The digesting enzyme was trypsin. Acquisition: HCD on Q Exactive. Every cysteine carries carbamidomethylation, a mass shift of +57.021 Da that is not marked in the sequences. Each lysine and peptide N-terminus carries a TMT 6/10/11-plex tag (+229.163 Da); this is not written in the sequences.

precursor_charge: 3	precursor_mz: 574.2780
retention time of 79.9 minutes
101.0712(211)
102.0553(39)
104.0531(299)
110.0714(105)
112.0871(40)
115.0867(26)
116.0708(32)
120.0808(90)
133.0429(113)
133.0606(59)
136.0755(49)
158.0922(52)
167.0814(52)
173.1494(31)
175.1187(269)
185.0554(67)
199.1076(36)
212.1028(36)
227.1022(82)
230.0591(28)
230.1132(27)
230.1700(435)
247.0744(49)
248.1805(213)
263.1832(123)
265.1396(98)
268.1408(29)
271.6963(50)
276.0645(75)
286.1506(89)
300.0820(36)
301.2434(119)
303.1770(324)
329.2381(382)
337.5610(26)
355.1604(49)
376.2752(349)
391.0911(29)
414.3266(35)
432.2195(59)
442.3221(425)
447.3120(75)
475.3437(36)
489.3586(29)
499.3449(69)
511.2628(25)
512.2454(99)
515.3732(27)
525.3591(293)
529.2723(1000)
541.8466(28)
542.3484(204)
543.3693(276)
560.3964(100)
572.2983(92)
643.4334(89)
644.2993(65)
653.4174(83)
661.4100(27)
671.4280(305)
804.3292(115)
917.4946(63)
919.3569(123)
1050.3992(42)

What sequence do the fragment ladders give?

The precursor ion (m/z 574.2780, charge 3+) has a neutral mass of 1719.812 Da.

The y series is read from the C-terminus and starts from water plus a proton (19.018):
y1 175.1187: +156.1009 = R
y2 303.1770: +128.0583 = Q
y3 432.2195: +129.0425 = E
y4 529.2723: +97.0528 = P
y5 644.2993: +115.0270 = D
y6 804.3292: +160.0299 = C(+57.02)
y7 919.3569: +115.0277 = D
y8 1050.3992: +131.0423 = M
What remains between the final y ion and the whole peptide (MH+)? 670.42 = a stretch that the mass alone does not identify

b series, read from the N-terminus, beginning at a proton (1.007):
b1 329.2381: +328.2308 = V with the terminal +229.16
b2 442.3221: +113.0840 = L/I
b3 543.3693: +101.0472 = T
b4 671.4280: +128.0587 = Q
b6 917.4946: +246.0666 = a gap, perhaps D + M

Answer: the peptide is VLTQMDCDPEQR, with calculated mass 1719.812 Da. These steps cannot tell L from I.

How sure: 99%
Labelled peaks:
101.0712 immonium Q
102.0553 immonium E
104.0531 immonium M
112.0871 immonium R-NH3
133.0429 immonium C(cam)
158.0922 y1-NH3
175.1187 y1
199.1076 internal-PE-CO
212.1028 internal-TQ-H2O
227.1022 internal-PE
230.1132 internal-TQ
230.1700 intact tag
247.0744 internal-MD
265.1396 y4^2
276.0645 internal-DC
286.1506 y2-NH3
301.2434 a1
303.1770 y2
329.2381 b1
355.1604 internal-PEQ
391.0911 internal-DCD
414.3266 a2
432.2195 y3
442.3221 b2
511.2628 y4-H2O
512.2454 y4-NH3
515.3732 a3
525.3591 b3-H2O
529.2723 y4
543.3693 b3
643.4334 a4
644.2993 y5
653.4174 b4-H2O
671.4280 b4
804.3292 y6
917.4946 b6
919.3569 y7
1050.3992 y8